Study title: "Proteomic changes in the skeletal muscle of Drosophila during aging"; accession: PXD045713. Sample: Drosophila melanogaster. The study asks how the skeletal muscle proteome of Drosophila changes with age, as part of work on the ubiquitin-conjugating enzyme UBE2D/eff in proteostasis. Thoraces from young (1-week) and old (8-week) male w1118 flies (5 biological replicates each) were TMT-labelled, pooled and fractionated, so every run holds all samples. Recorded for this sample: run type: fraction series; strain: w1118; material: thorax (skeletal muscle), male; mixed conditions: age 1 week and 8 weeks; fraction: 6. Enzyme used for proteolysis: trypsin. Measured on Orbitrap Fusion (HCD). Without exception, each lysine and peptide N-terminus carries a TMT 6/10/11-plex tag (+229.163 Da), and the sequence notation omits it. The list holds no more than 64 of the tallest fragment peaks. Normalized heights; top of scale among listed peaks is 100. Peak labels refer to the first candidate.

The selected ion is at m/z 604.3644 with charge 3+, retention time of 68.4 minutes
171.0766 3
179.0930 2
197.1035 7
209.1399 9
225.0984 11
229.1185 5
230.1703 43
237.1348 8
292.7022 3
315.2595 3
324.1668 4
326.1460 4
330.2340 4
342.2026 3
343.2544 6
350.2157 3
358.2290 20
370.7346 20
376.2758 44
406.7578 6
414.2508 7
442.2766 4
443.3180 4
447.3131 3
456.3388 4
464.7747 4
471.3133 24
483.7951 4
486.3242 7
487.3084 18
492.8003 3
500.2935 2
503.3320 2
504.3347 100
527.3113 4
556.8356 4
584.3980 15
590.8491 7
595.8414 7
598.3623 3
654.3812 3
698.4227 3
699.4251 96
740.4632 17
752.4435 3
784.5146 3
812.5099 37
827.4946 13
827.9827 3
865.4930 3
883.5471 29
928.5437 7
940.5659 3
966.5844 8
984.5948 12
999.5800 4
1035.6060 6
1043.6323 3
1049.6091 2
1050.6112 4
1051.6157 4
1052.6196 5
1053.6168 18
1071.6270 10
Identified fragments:
376.2758  y1
504.3347  y2
740.4632  y4
370.7346  y4++
827.4946  y5
414.2508  y5++
928.5437  y6
464.7747  y6++
999.5800  y7
500.2935  y7++
556.8356  y8++
358.2290  b1
471.3133  b2
584.3980  b3
699.4251  b4
812.5099  b5
883.5471  b6
984.5948  b7
1071.6270  b8
654.3812  b10++
486.3242  y2-H2O
487.3084  y2-NH3
966.5844  b7-H2O
1053.6168  b8-H2O
595.8414  b9-H2O++
330.2340  a1
443.3180  a2
784.5146  a5
1043.6323  a8
598.3623  precursor-H2O+++
197.1035  SH-CO internal
209.1399  HV-CO internal
225.0984  SH internal
229.1185  LD internal
237.1348  HV internal
324.1668  SHV internal
326.1460  TSH internal
342.2026  ILD internal
230.1703  intact tag
Assignment: QILDLATSHVQK
Reliability: high
Mods: only the fixed ones
Molecular formula: C75[13C]8H141N19[15N]2O23
Theoretical neutral mass: 1810.0718 Da
Error: -0.3 ppm
Share of listed intensity explained: 87%
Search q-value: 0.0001
Organism: Drosophila melanogaster
Neutral mass: 1810.071 Da